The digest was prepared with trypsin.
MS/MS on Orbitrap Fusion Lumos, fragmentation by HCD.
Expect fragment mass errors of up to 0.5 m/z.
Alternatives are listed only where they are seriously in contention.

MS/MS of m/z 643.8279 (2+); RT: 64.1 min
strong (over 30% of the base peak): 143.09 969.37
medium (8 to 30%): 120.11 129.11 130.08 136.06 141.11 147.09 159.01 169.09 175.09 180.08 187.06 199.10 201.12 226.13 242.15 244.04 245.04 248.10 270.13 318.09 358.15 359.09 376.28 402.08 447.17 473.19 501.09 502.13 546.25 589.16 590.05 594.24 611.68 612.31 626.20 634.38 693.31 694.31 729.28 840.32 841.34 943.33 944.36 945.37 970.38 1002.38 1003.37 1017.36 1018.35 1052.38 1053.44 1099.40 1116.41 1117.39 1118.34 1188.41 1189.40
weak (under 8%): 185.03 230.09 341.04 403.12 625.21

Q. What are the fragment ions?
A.
143.09 → a(1)
969.37 → y(8)
129.11 → y(1)-H2O
840.32 → y(7)
1116.41 → y(9)
970.38 → y(8) 13C
693.31 → y(6)
546.25 → y(5)
120.11 → imm(F)
447.17 → b(3)
318.09 → b(2)
147.09 → y(1)
376.28 → y(3)
359.09 → y(3)-NH3
841.34 → y(7) 13C
694.31 → y(6) 13C
594.24 → b(4)
358.15 → y(3)-H2O
248.10 → y(2)
1099.40 → y(9)-NH3
230.09 → y(2)-H2O

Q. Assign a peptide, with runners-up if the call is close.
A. [+57.0215]-IM[+15.9949]EFFGIQTK [fairly confident]